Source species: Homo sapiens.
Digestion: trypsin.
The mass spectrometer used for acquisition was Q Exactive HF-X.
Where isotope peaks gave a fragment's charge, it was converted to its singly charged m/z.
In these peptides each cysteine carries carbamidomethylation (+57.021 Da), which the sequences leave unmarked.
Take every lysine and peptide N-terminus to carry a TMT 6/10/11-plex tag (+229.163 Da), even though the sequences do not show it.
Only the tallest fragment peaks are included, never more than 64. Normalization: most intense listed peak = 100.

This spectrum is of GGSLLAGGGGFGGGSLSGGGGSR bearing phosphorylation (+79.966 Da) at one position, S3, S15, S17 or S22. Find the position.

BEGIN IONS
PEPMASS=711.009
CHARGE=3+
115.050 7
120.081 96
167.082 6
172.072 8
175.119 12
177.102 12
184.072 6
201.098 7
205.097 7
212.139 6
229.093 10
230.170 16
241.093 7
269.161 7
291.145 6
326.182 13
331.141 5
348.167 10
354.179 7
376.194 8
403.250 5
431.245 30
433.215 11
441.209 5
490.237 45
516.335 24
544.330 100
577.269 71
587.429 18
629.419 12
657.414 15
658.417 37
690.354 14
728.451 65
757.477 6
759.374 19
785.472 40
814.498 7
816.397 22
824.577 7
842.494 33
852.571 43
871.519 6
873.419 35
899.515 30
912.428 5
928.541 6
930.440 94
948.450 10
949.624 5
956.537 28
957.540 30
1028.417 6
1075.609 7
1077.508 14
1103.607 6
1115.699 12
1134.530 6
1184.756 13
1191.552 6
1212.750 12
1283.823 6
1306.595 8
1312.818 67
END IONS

So it is S15: GGSLLAGGGGFGGGS(ph)LSGGGGSR. S15, not S17, is consistent with y(7) at 577.269 and y(8) at 690.354. Compatible with y(6) at 490.237, y(7) at 577.269 and y(8) at 690.354: S15. Not compatible: S22. The fragment evidence, b(4) at 544.330, b(6) at 728.451 and b(7) at 785.472, agrees with S15 but not with S3.

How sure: 99%
Peaks accounted for: y(1) = 175.119; y(4) = 376.194; y(5) = 433.215; y(6) = 490.237; y(7) = 577.269; y(8) = 690.354; y(12) = 1028.417; b(3) = 431.245; b(4) = 544.330; b(5) = 657.414; b(6) = 728.451; b(7) = 785.472; b(8) = 842.494; b(9) = 899.515; b(10) = 956.537; b(11) = 1103.607; y(9)-H3PO4 = 759.374; y(10)-H3PO4 = 816.397; y(11)-H3PO4 = 873.419; y(12)-H3PO4 = 930.440; y(13)-H3PO4 = 1077.508; y(14)-H3PO4 = 1134.530; y(15)-H3PO4 = 1191.552; a(3) = 403.250; a(4) = 516.335; a(5) = 629.419; a(7) = 757.477; a(8) = 814.498; a(9) = 871.519; a(10) = 928.541; a(11) = 1075.609; int. GG = 115.050; int. GGG = 172.072; int. GF-CO = 177.102; int. GF = 205.097; int. GGGG = 229.093; immonium F = 120.081; cleaved tag = 230.170; b(10) isotope = 957.540